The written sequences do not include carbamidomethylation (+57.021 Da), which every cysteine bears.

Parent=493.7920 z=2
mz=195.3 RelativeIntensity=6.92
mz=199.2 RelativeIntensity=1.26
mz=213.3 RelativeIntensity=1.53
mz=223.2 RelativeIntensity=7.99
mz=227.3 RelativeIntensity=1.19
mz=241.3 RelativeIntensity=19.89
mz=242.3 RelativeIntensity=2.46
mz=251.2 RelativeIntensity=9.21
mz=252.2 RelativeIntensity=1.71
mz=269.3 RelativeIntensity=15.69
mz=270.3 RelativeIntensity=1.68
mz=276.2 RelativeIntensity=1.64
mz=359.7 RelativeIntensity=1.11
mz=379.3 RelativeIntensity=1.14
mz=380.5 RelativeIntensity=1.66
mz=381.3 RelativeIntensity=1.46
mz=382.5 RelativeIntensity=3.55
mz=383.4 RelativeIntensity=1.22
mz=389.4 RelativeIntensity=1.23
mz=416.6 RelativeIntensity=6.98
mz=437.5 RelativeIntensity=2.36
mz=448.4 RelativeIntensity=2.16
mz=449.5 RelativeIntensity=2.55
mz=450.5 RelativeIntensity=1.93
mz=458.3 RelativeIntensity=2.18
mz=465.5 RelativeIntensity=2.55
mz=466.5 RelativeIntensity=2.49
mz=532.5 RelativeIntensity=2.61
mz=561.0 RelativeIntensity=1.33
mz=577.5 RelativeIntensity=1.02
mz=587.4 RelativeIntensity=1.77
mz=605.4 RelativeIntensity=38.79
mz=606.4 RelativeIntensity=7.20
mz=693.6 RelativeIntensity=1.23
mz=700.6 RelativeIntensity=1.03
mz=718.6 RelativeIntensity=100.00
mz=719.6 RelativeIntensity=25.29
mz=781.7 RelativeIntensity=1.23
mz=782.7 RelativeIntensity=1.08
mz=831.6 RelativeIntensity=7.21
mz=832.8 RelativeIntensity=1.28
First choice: [+42.0106]-LLIESLEK (more likely than not, 70%); else something else (less likely, 30%)
Fragment assignments: 718.6 -> y6, 605.4 -> y5, 719.6 -> y6 13C, 241.3 -> a2, 269.3 -> b2, 251.2 -> b2-H2O, 831.6 -> y7, 606.4 -> y5 13C, 416.6 -> y7++, 382.5 -> b3, 458.3 -> y4-H2O, 832.8 -> y7 13C, 383.4 -> b3 13C

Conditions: Sample: Homo sapiens. The sample: strain: MDA-MB-231; material: cells; extract: avidin pulldown of biotinylated proteins. The peptides come from proteins digested with trypsin. Spectrometer: LTQ Orbitrap Velos. Fragment m/z values are accurate only to about 0.5.